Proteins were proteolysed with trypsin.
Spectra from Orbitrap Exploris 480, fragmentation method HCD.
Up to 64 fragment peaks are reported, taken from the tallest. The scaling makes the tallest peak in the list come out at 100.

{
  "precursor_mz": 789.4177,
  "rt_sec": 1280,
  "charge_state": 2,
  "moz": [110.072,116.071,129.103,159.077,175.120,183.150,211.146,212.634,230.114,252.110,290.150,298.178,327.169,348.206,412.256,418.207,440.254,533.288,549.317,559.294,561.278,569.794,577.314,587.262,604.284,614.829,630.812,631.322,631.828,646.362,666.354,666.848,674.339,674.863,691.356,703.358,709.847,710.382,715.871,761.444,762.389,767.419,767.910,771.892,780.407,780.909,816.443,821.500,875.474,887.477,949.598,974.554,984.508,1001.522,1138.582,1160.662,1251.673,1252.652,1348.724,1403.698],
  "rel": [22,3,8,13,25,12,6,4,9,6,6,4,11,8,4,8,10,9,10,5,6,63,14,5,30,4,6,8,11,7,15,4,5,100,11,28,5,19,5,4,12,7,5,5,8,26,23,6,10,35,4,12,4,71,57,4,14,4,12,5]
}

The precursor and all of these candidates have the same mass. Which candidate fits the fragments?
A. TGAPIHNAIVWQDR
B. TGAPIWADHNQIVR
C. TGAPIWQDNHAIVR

Result: A, TGAPIHNAIVWQDR.

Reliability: 0.99
Matched peaks:
- 110.072: Imm-H
- 159.077: b2
- 175.120: y1
- 183.150: int PI-CO
- 211.146: int PI
- 230.114: b3
- 252.110: int HN
- 290.150: y2
- 327.169: b4
- 348.206: int PIH
- 412.256: a5
- 418.207: y3
- 440.254: b5
- 533.288: int PIHNA
- 549.317: a6
- 559.294: b6-H2O
- 561.278: y9-NH3^2+
- 569.794: y9^2+
- 577.314: b6
- 587.262: y4-NH3
- 604.284: y4
- 666.354: y11-NH3^2+
- 674.339: b7-NH3
- 674.863: y11^2+
- 691.356: b7
- 703.358: y5
- 710.382: y12^2+
- 762.389: b8
- 780.407: prec-H2O^2+
- 780.909: prec-NH3^2+
- 816.443: y6
- 875.474: b9
- 887.477: y7
- 974.554: b10
- 984.508: y8-NH3
- 1001.522: y8
- 1138.582: y9
- 1251.673: y10
- 1348.724: y11
- 1403.698: b13